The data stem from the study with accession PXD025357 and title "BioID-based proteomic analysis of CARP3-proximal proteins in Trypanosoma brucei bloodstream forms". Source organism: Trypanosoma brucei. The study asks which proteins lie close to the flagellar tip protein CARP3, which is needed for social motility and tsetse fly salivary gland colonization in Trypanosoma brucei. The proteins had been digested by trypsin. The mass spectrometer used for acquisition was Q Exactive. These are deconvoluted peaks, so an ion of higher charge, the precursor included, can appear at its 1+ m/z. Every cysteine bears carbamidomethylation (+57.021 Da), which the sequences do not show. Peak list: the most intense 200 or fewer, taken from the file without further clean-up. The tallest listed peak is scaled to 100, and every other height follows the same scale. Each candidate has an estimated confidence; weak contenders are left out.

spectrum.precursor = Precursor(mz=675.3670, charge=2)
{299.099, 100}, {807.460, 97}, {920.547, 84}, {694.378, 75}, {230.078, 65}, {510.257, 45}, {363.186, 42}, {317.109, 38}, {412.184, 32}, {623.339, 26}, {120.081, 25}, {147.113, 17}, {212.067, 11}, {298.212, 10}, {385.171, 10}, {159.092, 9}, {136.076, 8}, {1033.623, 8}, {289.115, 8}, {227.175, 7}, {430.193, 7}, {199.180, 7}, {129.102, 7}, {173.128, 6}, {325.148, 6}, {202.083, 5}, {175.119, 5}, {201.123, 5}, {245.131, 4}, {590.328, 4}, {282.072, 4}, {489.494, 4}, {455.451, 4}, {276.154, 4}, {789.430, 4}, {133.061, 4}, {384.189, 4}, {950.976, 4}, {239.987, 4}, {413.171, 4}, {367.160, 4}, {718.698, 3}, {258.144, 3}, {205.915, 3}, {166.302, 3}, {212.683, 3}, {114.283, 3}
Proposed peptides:
  DNSLLLALFSEK 99%
Mods: none | Chemical formula: C61H100N14O20 | Calculated monoisotopic mass: 1348.7238 Da | Share of listed intensity explained: 88% | Neutral mass: 1348.719 Da
Matched peaks:
y1: 147.113
y2: 276.154
y3: 363.186
y4: 510.257
y5: 623.339
y6: 694.378
y7: 807.460
y8: 920.547
y9: 1033.623
b2: 230.078
b3: 317.109
b4: 430.193
y1-H2O: 129.102
y2-H2O: 258.144
b2-H2O: 212.067
b3-H2O: 299.099
b4-H2O: 412.184
b4-NH3: 413.171
a2: 202.083
a3: 289.115
int(SL-CO): 173.128
int(LL-CO): 199.180
int(SL): 201.123
int(LL): 227.175
int(LLA): 298.212
immonium F: 120.081